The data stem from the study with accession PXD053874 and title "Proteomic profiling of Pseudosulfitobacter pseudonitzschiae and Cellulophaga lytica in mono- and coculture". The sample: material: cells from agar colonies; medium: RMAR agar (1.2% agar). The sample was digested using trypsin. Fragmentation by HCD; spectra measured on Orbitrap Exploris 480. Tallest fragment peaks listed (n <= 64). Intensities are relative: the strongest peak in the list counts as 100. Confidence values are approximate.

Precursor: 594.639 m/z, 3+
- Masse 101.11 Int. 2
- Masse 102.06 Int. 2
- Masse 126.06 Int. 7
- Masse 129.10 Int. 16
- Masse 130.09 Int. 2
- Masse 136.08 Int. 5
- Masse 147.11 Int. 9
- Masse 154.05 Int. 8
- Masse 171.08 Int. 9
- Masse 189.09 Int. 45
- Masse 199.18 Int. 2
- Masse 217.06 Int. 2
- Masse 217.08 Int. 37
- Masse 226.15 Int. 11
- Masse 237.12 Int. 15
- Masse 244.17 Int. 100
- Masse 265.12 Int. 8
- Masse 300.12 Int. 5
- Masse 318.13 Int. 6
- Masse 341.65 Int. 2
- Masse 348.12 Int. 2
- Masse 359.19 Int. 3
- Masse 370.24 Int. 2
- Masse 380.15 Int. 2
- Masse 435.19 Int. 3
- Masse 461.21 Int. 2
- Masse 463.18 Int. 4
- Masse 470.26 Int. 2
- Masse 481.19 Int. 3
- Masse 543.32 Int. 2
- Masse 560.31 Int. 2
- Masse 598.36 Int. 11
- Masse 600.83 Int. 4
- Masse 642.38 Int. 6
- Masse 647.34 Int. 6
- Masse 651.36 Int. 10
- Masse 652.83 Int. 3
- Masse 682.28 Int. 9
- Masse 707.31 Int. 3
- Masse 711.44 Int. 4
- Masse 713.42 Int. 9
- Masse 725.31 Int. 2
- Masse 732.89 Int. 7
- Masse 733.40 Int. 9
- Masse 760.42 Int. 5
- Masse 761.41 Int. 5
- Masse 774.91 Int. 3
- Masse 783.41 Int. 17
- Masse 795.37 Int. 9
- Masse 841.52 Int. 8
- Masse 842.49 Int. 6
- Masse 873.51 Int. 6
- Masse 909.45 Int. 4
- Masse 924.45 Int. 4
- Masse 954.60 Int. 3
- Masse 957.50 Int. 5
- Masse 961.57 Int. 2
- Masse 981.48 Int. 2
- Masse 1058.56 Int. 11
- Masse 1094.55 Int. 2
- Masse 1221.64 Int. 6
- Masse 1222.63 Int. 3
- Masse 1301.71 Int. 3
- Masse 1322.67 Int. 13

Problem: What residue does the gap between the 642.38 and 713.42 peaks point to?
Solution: The difference is 71.04, which corresponds to alanine (A), residue mass 71.04.

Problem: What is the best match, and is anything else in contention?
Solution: SETYTDMLKAGIIDPK - very strong, 99%

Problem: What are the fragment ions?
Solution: 147.11 = y1; 244.17 = y2; 359.19 = y3; 642.38 = y6; 713.42 = y7; 841.52 = y8; 954.60 = y9; 543.32 = y10 2+; 600.83 = y11 2+; 1301.71 = y12; 651.36 = y12 2+; 732.89 = y13 2+; 783.41 = y14 2+; 217.08 = b2; 318.13 = b3; 481.19 = b4; 129.10 = y1-H2O; 130.09 = y1-NH3; 226.15 = y2-H2O; 774.91 = y14-NH3 2+; 300.12 = b3-H2O; 463.18 = b4-H2O; 189.09 = a2; 237.12 = int(TY-CO); 265.12 = int(TY); 348.12 = int(TDM); 370.24 = int(LKAG); 380.15 = int(YTD); 461.21 = int(TDML); 101.11 = Imm-K; 102.06 = Imm-E; 136.08 = Imm-Y; 733.40 = y13 2+ isotope

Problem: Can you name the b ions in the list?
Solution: b2, b3 and b4.

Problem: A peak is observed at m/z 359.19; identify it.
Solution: You are looking at y3 at m/z 359.19, which corresponds to the last 3 residues (DPK), charge 1+.